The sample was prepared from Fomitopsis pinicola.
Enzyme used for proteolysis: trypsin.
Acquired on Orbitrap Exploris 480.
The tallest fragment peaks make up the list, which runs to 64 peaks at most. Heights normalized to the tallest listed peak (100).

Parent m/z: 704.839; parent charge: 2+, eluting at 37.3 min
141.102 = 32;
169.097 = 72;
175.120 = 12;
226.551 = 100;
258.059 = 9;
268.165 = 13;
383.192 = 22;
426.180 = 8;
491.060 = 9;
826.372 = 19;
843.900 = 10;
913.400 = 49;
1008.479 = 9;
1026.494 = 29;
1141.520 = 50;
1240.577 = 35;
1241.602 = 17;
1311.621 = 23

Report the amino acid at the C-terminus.
Arginine (R)

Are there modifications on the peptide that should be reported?
No.

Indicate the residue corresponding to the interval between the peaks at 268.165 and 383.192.
The peaks are 115.027 apart, matching aspartate (D) with residue mass 115.027.

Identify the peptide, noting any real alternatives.
PAVDLSSENSYAR, confident

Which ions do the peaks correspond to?
b2	169.097
y10	1141.520
y8	913.400
y11	1240.577
a2	141.102
y9	1026.494
y12	1311.621
b4	383.192
y7	826.372
b3	268.165
y1	175.120
y9-H2O	1008.479